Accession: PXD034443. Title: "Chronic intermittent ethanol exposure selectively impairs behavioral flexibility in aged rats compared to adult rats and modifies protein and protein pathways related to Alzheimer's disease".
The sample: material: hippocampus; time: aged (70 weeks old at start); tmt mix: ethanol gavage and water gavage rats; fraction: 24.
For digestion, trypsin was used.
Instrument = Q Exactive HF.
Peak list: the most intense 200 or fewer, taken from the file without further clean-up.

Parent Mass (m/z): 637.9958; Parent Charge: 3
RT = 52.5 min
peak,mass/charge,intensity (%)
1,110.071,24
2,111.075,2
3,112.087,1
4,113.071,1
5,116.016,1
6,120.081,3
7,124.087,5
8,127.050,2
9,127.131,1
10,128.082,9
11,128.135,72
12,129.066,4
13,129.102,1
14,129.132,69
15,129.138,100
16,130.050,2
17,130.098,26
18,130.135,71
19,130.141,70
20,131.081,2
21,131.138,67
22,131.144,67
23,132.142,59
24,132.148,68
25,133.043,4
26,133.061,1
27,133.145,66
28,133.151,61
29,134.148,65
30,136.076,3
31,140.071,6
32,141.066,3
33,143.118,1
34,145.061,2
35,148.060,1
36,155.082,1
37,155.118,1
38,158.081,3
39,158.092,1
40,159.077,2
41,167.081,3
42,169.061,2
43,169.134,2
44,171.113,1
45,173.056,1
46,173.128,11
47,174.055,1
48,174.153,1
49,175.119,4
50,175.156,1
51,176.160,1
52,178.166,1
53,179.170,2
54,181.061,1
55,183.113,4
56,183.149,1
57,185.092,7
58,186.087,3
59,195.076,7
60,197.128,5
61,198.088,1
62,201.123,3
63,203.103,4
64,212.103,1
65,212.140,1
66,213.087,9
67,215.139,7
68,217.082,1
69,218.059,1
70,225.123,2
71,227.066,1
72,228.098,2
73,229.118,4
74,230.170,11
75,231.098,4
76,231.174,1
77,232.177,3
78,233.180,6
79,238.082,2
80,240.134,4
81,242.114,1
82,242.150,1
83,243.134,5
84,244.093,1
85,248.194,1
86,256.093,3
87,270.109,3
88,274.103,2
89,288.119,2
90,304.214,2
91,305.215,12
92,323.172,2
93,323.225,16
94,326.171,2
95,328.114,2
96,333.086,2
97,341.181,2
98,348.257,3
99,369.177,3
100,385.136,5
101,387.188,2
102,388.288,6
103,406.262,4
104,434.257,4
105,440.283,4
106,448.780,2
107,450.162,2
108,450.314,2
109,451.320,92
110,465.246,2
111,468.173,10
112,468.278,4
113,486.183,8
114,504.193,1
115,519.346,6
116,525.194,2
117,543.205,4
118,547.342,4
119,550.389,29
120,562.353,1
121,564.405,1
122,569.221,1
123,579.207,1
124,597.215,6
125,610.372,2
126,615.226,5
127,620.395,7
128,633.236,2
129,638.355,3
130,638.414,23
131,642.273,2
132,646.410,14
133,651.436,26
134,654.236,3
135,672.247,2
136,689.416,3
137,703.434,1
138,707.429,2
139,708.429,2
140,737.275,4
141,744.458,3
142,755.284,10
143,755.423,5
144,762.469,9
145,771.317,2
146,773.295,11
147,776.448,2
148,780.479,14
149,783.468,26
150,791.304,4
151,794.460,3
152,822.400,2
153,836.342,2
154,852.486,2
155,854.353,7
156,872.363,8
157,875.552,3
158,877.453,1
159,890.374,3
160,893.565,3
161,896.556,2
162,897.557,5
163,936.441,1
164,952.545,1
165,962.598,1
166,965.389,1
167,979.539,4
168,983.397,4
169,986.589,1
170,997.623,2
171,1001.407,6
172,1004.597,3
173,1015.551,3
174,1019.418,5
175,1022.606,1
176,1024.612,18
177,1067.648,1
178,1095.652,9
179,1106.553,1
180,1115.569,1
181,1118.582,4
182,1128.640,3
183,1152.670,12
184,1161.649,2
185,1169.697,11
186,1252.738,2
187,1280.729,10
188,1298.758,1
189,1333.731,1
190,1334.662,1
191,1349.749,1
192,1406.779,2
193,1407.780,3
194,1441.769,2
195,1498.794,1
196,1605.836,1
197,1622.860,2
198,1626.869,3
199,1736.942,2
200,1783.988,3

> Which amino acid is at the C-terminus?
K (lysine).

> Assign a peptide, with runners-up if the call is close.
ETDGTEGTVEIETVK(+304.21)
Match probability: 98%

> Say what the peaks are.
* 451.320 = y1 +K(+304.21)
* 550.389 = y2 +V
* 651.436 = y3 +T
* 780.479 = y4 +E
* 893.565 = y5 +I
* 1022.606 = y6 +E
* 755.423 = y11 2+
* 231.098 = b2 +ET
* 504.193 = b5 +DGT
* 633.236 = b6 +E
* 791.304 = b8 +GT
* 890.374 = b9 +V
* 1019.418 = b10 +E
* 762.469 = y4-H2O
* 875.552 = y5-H2O
* 1004.597 = y6-H2O
* 213.087 = b2-H2O
* 328.114 = b3-H2O
* 385.136 = b4-H2O
* 486.183 = b5-H2O
* 615.226 = b6-H2O
* 672.247 = b7-H2O
* 773.295 = b8-H2O
* 872.363 = b9-H2O
* 1001.407 = b10-H2O
* 203.103 = a2
* 256.093 = internal TDG-H2O
* 270.109 = internal GTE-H2O
* 274.103 = internal TDG
* 288.119 = internal GTE
* 387.188 = internal EGTV
* 305.215 = whole tag
* 127.131 = tag reporter
* 128.135 = tag reporter
* 129.132 = tag reporter
* 129.138 = tag reporter
* 130.135 = tag reporter
* 130.141 = tag reporter
* 131.138 = tag reporter
* 131.144 = tag reporter
* 132.142 = tag reporter
* 132.148 = tag reporter
* 133.145 = tag reporter
* 133.151 = tag reporter
* 134.148 = tag reporter

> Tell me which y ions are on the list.
y1, y2, y3, y4, y5, y6 and y11.

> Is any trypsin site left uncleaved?
No site was missed.

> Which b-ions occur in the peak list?
b2, b5, b6, b8, b9 and b10.

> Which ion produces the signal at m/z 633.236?
Peak at m/z 633.236, assigned b6: the first 6 residues (ETDGTE), charge 1+.